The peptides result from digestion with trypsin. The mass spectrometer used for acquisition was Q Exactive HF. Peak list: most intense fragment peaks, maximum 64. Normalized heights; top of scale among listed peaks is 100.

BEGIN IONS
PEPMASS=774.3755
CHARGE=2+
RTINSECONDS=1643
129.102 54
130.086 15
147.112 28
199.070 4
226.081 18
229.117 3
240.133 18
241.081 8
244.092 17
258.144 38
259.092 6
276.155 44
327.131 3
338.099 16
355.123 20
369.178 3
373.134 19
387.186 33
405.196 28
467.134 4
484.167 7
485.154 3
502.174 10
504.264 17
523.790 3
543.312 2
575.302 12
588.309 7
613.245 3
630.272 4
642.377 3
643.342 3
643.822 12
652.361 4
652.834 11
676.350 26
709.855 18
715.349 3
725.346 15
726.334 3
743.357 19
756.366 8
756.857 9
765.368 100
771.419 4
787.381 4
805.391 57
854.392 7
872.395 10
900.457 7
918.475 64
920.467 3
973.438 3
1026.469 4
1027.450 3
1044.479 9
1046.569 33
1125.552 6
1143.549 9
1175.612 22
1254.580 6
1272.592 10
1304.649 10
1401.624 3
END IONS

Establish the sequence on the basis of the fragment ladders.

The neutral mass is 1546.736 Da for the 2+ precursor at m/z 774.3755.

y ions read from the C-terminal end; the starting point is water plus a proton (19.018):
y1 147.112: +128.094 = K
y2 276.155: +129.043 = E
y3 405.196: +129.041 = E
y4 504.264: +99.068 = V
y5 575.302: +71.038 = A
y6 676.350: +101.048 = T
y7 805.391: +129.041 = E
y8 918.475: +113.084 = L/I
y9 1046.569: +128.094 = K
y10 1175.612: +129.043 = E
y11 1304.649: +129.037 = E
MH+ - last y ion: 243.09 = possibly D + Q, or E + N, or G + W (order not shown)

Start at 1.007 (a proton) and follow the b series from the N-terminus:
b2 244.092: +243.085 = possibly D + Q, or E + N, or G + W (order not shown)
b3 373.134: +129.042 = E
b4 502.174: +129.040 = E
b5 630.272: +128.098 = K
b6 743.357: +113.085 = L/I
b7 872.395: +129.038 = E
b8 973.438: +101.043 = T
b9 1044.479: +71.041 = A
b10 1143.549: +99.070 = V
b11 1272.592: +129.043 = E
b12 1401.624: +129.032 = E
Difference between MH+ less water and the last b ion: 128.11 = K

Partial sequence: [gap 243.085]EEKLETAVEEK. I and L are not distinguished.

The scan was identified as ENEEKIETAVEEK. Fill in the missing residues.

243.085 = EN (calculated 243.086)
Total: 1546.736 Da calculated, 1546.736 Da from the precursor.

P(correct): 99%
Ion assignments:
- y1-H2O, 129.102
- y1-NH3, 130.086
- y1, 147.112
- b2-H2O, 226.081
- int(VE), 229.117
- int(EE-H2O), 241.081
- b2, 244.092
- y2-H2O, 258.144
- int(EE), 259.092
- y2, 276.155
- b3-H2O, 355.123
- b3, 373.134
- y3-H2O, 387.186
- y3, 405.196
- b4-H2O, 484.167
- b4-NH3, 485.154
- b4, 502.174
- y4, 504.264
- y9^2, 523.790
- y5, 575.302
- y10^2, 588.309
- b5-NH3, 613.245
- b5, 630.272
- y11-H2O^2, 643.822
- y11^2, 652.834
- y6, 676.350
- y12^2, 709.855
- b6-H2O, 725.346
- b6-NH3, 726.334
- b6, 743.357
- precursor-H2O^2, 765.368
- y7-H2O, 787.381
- y7, 805.391
- b7-H2O, 854.392
- b7, 872.395
- y8-H2O, 900.457
- y8, 918.475
- b8, 973.438
- b9-H2O, 1026.469
- b9-NH3, 1027.450
- b9, 1044.479
- y9, 1046.569
- b10, 1143.549
- y10, 1175.612
- b11-H2O, 1254.580
- b11, 1272.592
- y11, 1304.649
- b12, 1401.624